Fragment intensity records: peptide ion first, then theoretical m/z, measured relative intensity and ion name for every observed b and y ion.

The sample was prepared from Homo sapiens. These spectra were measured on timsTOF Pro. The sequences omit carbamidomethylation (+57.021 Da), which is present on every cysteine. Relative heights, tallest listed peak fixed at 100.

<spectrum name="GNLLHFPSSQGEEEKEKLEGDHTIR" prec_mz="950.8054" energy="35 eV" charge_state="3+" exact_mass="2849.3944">
<peaks>
<ion mz="398.240" intensity="63" ion="b4"/>
<ion mz="526.310" intensity="36" ion="y4"/>
<ion mz="535.299" intensity="34" ion="b5"/>
<ion mz="641.337" intensity="34" ion="y5"/>
<ion mz="663.362" intensity="64" ion="y11++"/>
<ion mz="682.367" intensity="42" ion="b6"/>
<ion mz="698.358" intensity="41" ion="y6"/>
<ion mz="727.884" intensity="50" ion="y12++"/>
<ion mz="792.405" intensity="100" ion="y13++"/>
<ion mz="827.397" intensity="28" ion="b15++"/>
<ion mz="827.401" intensity="26" ion="y7"/>
<ion mz="949.466" intensity="9" ion="y16++"/>
<ion mz="953.484" intensity="29" ion="b9"/>
<ion mz="955.966" intensity="43" ion="b17++"/>
<ion mz="1012.508" intensity="56" ion="b18++"/>
<ion mz="1068.580" intensity="54" ion="y9"/>
<ion mz="1077.029" intensity="58" ion="b19++"/>
<ion mz="1085.025" intensity="29" ion="y19++"/>
<ion mz="1158.559" intensity="40" ion="y20++"/>
<ion mz="1163.053" intensity="47" ion="b21++"/>
<ion mz="1282.107" intensity="53" ion="b23++"/>
<ion mz="1396.649" intensity="36" ion="b13"/>
</peaks>
</spectrum>

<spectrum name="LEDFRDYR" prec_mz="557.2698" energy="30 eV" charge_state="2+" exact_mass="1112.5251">
<peaks>
<ion mz="243.134" intensity="10" ion="b2"/>
<ion mz="338.182" intensity="100" ion="y2"/>
<ion mz="358.161" intensity="6" ion="b3"/>
<ion mz="453.209" intensity="26" ion="y3"/>
<ion mz="609.310" intensity="11" ion="y4"/>
<ion mz="661.330" intensity="13" ion="b5"/>
<ion mz="776.357" intensity="81" ion="b6"/>
<ion mz="871.406" intensity="9" ion="y6"/>
<ion mz="939.421" intensity="14" ion="b7"/>
</peaks>
</spectrum>

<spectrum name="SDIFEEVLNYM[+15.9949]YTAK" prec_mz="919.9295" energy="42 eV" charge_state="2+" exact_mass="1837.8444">
<peaks>
<ion mz="203.066" intensity="80" ion="b2"/>
<ion mz="316.150" intensity="92" ion="b3"/>
<ion mz="319.198" intensity="91" ion="y3"/>
<ion mz="463.219" intensity="97" ion="b4"/>
<ion mz="482.261" intensity="36" ion="y4"/>
<ion mz="592.261" intensity="76" ion="b5"/>
<ion mz="629.296" intensity="40" ion="y5"/>
<ion mz="721.304" intensity="93" ion="b6"/>
<ion mz="792.360" intensity="55" ion="y6"/>
<ion mz="820.372" intensity="92" ion="b7"/>
<ion mz="906.403" intensity="100" ion="y7"/>
<ion mz="933.456" intensity="49" ion="b8"/>
<ion mz="1019.487" intensity="95" ion="y8"/>
<ion mz="1118.555" intensity="53" ion="y9"/>
<ion mz="1247.598" intensity="10" ion="y10"/>
<ion mz="1357.598" intensity="10" ion="b11"/>
<ion mz="1376.640" intensity="38" ion="y11"/>
</peaks>
</spectrum>

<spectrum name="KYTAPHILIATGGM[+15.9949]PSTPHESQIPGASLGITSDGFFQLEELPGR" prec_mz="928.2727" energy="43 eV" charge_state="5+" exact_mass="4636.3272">
<peaks>
<ion mz="329.193" intensity="100" ion="y3"/>
<ion mz="349.685" intensity="21" ion="b6++"/>
<ion mz="393.213" intensity="46" ion="b3"/>
<ion mz="407.227" intensity="47" ion="y7++"/>
<ion mz="442.277" intensity="57" ion="y4"/>
<ion mz="462.769" intensity="100" ion="b8++"/>
<ion mz="464.250" intensity="9" ion="b4"/>
<ion mz="519.311" intensity="69" ion="b9++"/>
<ion mz="554.829" intensity="55" ion="b10++"/>
<ion mz="561.303" intensity="41" ion="b5"/>
<ion mz="571.320" intensity="48" ion="y5"/>
<ion mz="605.353" intensity="37" ion="b11++"/>
<ion mz="633.864" intensity="53" ion="b12++"/>
<ion mz="662.375" intensity="36" ion="b13++"/>
<ion mz="698.362" intensity="20" ion="b6"/>
<ion mz="700.362" intensity="65" ion="y6"/>
<ion mz="735.892" intensity="47" ion="b14++"/>
<ion mz="784.419" intensity="38" ion="b15++"/>
<ion mz="798.389" intensity="25" ion="y14++"/>
<ion mz="811.446" intensity="37" ion="b7"/>
<ion mz="813.446" intensity="68" ion="y7"/>
<ion mz="827.935" intensity="11" ion="b16++"/>
<ion mz="924.530" intensity="21" ion="b8"/>
<ion mz="941.505" intensity="72" ion="y8"/>
<ion mz="995.514" intensity="32" ion="b19++"/>
<ion mz="1037.614" intensity="70" ion="b9"/>
<ion mz="1088.573" intensity="54" ion="y9"/>
<ion mz="1103.552" intensity="49" ion="b21++"/>
<ion mz="1108.651" intensity="68" ion="b10"/>
<ion mz="1167.581" intensity="9" ion="b22++"/>
<ion mz="1224.123" intensity="63" ion="b23++"/>
<ion mz="1235.642" intensity="20" ion="y10"/>
<ion mz="1272.649" intensity="27" ion="b24++"/>
<ion mz="1292.663" intensity="48" ion="y11"/>
<ion mz="1301.160" intensity="32" ion="b25++"/>
<ion mz="1323.742" intensity="43" ion="b13"/>
<ion mz="1407.690" intensity="51" ion="y12"/>
<ion mz="1470.777" intensity="26" ion="b14"/>
<ion mz="1494.722" intensity="38" ion="y13"/>
<ion mz="1595.770" intensity="44" ion="y14"/>
</peaks>
</spectrum>

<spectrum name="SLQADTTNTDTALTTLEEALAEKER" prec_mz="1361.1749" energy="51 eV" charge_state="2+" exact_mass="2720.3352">
<peaks>
<ion mz="329.182" intensity="59" ion="b3"/>
<ion mz="432.257" intensity="100" ion="y3"/>
<ion mz="745.420" intensity="25" ion="y6"/>
<ion mz="816.457" intensity="12" ion="y7"/>
<ion mz="945.500" intensity="46" ion="y8"/>
<ion mz="1534.723" intensity="11" ion="b15"/>
<ion mz="1674.891" intensity="54" ion="y15"/>
</peaks>
</spectrum>

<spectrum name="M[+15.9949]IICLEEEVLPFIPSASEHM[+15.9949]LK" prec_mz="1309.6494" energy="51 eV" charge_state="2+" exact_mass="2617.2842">
<peaks>
<ion mz="374.211" intensity="100" ion="b3"/>
<ion mz="407.232" intensity="61" ion="y3"/>
<ion mz="534.241" intensity="33" ion="b4"/>
<ion mz="544.291" intensity="69" ion="y4"/>
<ion mz="647.326" intensity="25" ion="b5"/>
<ion mz="760.366" intensity="26" ion="y6"/>
<ion mz="776.368" intensity="16" ion="b6"/>
<ion mz="905.411" intensity="28" ion="b7"/>
<ion mz="1015.488" intensity="15" ion="y9"/>
<ion mz="1034.453" intensity="30" ion="b8"/>
<ion mz="1128.572" intensity="11" ion="y10"/>
<ion mz="1133.522" intensity="56" ion="b9"/>
<ion mz="1246.606" intensity="24" ion="b10"/>
<ion mz="1343.659" intensity="11" ion="b11"/>
<ion mz="1372.693" intensity="48" ion="y12"/>
<ion mz="1485.777" intensity="30" ion="y13"/>
</peaks>
</spectrum>

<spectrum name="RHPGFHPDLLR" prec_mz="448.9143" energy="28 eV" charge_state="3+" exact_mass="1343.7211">
<peaks>
<ion mz="288.203" intensity="37" ion="y2"/>
<ion mz="294.167" intensity="27" ion="b2"/>
<ion mz="307.187" intensity="25" ion="y5++"/>
<ion mz="375.716" intensity="16" ion="y6++"/>
<ion mz="391.220" intensity="11" ion="b3"/>
<ion mz="401.287" intensity="51" ion="y3"/>
<ion mz="448.242" intensity="32" ion="b4"/>
<ion mz="472.728" intensity="18" ion="b8++"/>
<ion mz="516.314" intensity="38" ion="y4"/>
<ion mz="526.288" intensity="16" ion="y9++"/>
<ion mz="585.812" intensity="5" ion="b10++"/>
<ion mz="594.817" intensity="2" ion="y10++"/>
<ion mz="595.310" intensity="53" ion="b5"/>
<ion mz="613.367" intensity="100" ion="y5"/>
<ion mz="732.369" intensity="20" ion="b6"/>
<ion mz="750.426" intensity="6" ion="y6"/>
<ion mz="897.494" intensity="8" ion="y7"/>
<ion mz="944.449" intensity="9" ion="b8"/>
<ion mz="954.516" intensity="5" ion="y8"/>
</peaks>
</spectrum>